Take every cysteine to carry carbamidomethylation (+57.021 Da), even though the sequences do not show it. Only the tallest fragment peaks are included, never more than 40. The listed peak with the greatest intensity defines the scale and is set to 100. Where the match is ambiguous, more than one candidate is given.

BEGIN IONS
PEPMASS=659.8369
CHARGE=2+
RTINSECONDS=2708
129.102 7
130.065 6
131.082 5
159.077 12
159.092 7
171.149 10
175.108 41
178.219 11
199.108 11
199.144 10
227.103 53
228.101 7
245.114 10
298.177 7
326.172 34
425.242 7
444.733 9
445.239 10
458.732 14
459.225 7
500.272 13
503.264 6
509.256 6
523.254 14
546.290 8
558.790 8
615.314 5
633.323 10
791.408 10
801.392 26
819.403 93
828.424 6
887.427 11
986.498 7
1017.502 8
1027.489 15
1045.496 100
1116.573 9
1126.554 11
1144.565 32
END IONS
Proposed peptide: ASSAKTSWPEVVG 99%
Modifications: none; Formula: C58H91N15O20; Calculated mass: 1317.6565 Da; Intensity explained: 86%; Bonds covered: 8 of 12; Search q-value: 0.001; Organism: Hordeum vulgare; Observed mass: 1317.659 Da; Order not shown by the fragments: A1-S2, S3-K5, V12-G13
Interpreted peaks:
a2+: 131.082
b2+: 159.077
imm W: 159.092
int VV-CO: 171.149
y2+: 175.108
int PE-CO: 199.108
int VV: 199.144
int PE: 227.103
b3-H2O+: 228.101
int PEV: 326.172
int PEVV: 425.242
b5+: 445.239
b9++: 458.732
y5+: 500.272
int KTSW: 503.264
b10++: 523.254
b6+: 546.290
b7-H2O+: 615.314
b7+: 633.323
a8+: 791.408
b8-H2O+: 801.392
b8+: 819.403
a10+: 1017.502
b10-H2O+: 1027.489
b10+: 1045.496
a11+: 1116.573
b11-H2O+: 1126.554
b11+: 1144.565

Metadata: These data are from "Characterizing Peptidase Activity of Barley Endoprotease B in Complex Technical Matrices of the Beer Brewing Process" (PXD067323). Species in the dataset: Hordeum vulgare subsp. vulgare and Komagataella phaffii. The study characterises the cleavage specificity of recombinant barley endoprotease B, secreted by Komagataella phaffii, in four brewing matrices (raw barley, malt, wort and beer). Matrix extracts were incubated in triplicate with the enzyme or with water as a reference. Released peptides were analysed by peptidomics to derive cleavage motifs and gluten peptide hydrolysis. Protease treatment was omitted before the peptides were measured. Acquisition details: instrument Orbitrap Fusion Lumos, fragmentation HCD.